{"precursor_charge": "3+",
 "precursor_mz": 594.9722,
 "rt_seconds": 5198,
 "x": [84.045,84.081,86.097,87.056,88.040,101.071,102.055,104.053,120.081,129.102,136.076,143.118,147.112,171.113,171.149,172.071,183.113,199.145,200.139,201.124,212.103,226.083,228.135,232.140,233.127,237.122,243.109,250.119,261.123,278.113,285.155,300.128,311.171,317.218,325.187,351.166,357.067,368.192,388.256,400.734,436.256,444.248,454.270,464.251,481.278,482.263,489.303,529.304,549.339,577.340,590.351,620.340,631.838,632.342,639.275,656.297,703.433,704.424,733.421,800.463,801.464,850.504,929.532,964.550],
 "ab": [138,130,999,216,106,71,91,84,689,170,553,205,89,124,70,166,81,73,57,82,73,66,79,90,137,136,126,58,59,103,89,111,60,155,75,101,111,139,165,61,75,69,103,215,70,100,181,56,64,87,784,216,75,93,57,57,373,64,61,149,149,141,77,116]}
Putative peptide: NGAGIENYNFITTAGLK
Estimated confidence: very high, 99%
Other possibilities: none
Formula: C79H123N21O26
Monoisotopic mass: 1781.8948 Da
Precursor mass error: -0.0 ppm
Share of listed intensity explained: 63%
Bonds covered: 12 of 16
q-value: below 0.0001
Ion assignments: 147.112 is y1, 317.218 is y3, 388.256 is y4, 489.303 is y5, 590.351 is y6, 703.433 is y7, 850.504 is y8, 964.550 is y9, 172.071 is b2, 243.109 is b3, 300.128 is b4, 656.297 is b7, 129.102 is y1-H2O, 226.083 is b3-NH3, 639.275 is b7-NH3, 87.056 is a1, 143.118 is int. GI-CO, 171.113 is int. GI, 250.119 is int. NY-CO, 278.113 is int. NY, 84.045 is imm(E-H2O), 84.081 is imm(K-NH3), 86.097 is imm(L/I), 102.055 is imm(E), 120.081 is imm(F), 136.076 is imm(Y)

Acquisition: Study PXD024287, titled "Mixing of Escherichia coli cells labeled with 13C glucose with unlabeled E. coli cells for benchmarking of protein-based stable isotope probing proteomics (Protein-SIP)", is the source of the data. The sample comes from Escherichia coli. Benchmark for protein-based stable isotope probing (Protein-SIP) algorithms. Escherichia coli was grown to near-complete labeling on M9 glucose in which 1% or 10% of the glucose was single-carbon (13C2) or fully labeled (13C1-6) 13C glucose, in triplicate cultures. Labeled cells were then mixed with unlabeled cells at fixed ratios (50% to 99% unlabeled) to test quantification of partial labeling. Experimental condition: strain: K-12; material: cell pellet; medium: M9 minimal medium with glucose. Enzyme: trypsin. Setup: Q Exactive Plus, HCD.